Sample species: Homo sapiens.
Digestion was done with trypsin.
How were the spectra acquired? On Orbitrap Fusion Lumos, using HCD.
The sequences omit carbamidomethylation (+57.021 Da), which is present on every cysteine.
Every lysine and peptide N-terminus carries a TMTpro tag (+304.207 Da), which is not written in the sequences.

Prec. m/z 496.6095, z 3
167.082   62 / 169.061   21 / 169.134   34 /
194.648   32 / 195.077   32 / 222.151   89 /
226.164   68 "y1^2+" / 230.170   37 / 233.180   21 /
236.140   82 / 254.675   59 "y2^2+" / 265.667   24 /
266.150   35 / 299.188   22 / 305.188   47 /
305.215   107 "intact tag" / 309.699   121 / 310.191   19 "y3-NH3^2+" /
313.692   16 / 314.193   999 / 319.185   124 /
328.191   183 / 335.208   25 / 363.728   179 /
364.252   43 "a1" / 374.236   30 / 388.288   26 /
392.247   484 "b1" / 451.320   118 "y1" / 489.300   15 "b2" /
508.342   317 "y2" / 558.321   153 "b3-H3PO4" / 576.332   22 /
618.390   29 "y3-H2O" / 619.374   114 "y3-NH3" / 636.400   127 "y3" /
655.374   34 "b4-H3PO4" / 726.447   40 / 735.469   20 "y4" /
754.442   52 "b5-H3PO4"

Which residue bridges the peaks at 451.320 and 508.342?
The distance between the peaks is 57.022, which fits the residue mass of glycine (G), 57.021.

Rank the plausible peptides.
1. SPS(+79.97)PVQGK	near certain

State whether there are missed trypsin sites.
No, none.

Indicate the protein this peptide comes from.
E3 ubiquitin-protein ligase ZFP91 (ZFP91, Q96JP5), residues 101 to 108.

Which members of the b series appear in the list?
b1 and b2.